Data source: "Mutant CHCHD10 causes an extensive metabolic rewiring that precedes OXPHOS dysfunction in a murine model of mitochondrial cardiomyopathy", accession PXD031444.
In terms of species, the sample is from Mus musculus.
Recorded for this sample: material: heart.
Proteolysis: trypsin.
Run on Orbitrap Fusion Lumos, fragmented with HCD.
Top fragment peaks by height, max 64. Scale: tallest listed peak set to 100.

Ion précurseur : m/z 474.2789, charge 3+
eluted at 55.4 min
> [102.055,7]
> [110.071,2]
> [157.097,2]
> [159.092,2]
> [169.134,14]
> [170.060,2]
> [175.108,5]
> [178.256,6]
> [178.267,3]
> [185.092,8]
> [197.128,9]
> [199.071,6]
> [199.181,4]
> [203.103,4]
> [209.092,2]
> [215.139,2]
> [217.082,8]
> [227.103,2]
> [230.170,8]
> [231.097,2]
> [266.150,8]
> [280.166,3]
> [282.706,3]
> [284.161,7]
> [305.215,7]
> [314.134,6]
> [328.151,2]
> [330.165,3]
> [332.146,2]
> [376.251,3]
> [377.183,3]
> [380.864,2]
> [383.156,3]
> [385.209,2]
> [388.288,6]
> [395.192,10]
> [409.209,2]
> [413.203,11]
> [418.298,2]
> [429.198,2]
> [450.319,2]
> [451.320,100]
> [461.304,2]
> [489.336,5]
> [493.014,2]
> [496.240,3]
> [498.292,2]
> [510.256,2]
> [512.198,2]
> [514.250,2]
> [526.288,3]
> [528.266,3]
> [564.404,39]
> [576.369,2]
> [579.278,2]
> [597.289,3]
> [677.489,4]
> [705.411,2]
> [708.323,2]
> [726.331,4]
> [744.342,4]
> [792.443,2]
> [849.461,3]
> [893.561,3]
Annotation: y1 +K(+304.21) (451.320) | y2 +L (564.404) | y2++ (282.706) | y3 +L (677.489) | y5 +SE (893.561) | b2 +TT (203.103) | b3 +E (332.146) | b4 +P (429.198) | b5 +V (528.266) | b7 +SE (744.342) | b2-H2O (185.092) | b3-H2O (314.134) | b5-H2O (510.256) | b6-H2O (597.289) | b7-H2O (726.331) | a2 (175.108) | PV-CO internal (169.134) | PV internal (197.128) | SE-H2O internal (199.071) | EP-H2O internal (209.092) | SE internal (217.082) | EP internal (227.103) | TE internal (231.097) | PVS-H2O internal (266.150) | PVS internal (284.161) | TEP internal (328.151) | SEL internal (330.165) | EPVS internal (413.203) | PVSEL internal (526.288) | immonium E (102.055) | tag ion (305.215)
Sequences that fit:
* TTEPVSELLK(+304.21), almost certain
PTMs: a TMTpro tag on K10; Calculated monoisotopic mass: 1419.8146 Da; Error: +0.2 ppm; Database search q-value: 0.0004; Source protein: Cathepsin D (Ctsd, P18242); Species: Mus musculus; Observed mass: 1419.815 Da